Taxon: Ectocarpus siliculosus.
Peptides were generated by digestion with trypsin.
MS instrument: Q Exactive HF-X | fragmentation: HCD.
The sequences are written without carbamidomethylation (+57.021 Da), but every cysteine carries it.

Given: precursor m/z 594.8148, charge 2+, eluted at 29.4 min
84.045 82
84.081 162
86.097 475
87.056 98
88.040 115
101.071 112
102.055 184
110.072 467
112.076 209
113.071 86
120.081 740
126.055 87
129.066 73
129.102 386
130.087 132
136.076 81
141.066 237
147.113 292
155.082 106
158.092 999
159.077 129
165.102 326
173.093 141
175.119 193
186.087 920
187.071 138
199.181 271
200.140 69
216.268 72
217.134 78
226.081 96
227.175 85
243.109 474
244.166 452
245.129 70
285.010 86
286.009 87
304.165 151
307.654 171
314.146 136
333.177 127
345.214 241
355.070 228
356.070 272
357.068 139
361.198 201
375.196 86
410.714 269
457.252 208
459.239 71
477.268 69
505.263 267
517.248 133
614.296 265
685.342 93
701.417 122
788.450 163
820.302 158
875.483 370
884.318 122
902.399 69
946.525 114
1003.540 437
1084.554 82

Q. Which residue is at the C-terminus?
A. Lysine (K).

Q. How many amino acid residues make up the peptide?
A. Length: 13 residues.

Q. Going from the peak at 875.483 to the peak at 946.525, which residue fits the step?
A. The gap is 71.042, which matches alanine (A), residue mass 71.037.

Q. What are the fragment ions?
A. 147.113 (y1); 244.166 (y2); 345.214 (y3); 701.417 (y7); 788.450 (y8); 875.483 (y9); 946.525 (y10); 1003.540 (y11); 186.087 (b2); 243.109 (b3); 314.146 (b4); 129.102 (y1-18); 130.087 (y1-17); 226.081 (b3-17); 87.056 (a1); 158.092 (a2); 101.071 (internal AG-28); 129.066 (internal AG); 141.066 (internal AS-18); 159.077 (internal AS); 84.081 (imm. K-17); 86.097 (imm. L/I)

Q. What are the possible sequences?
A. NAGASSSGVLTPK (confidence 99%)
Another precursor seems to contribute: GGRPHPFAPPPPPAHM(+15.99)EDDHEAPGGGGGGR (5+), giving 175.119 (y1); 505.263 (b5); 517.248 (y7); 614.296 (y8); 685.342 (y9)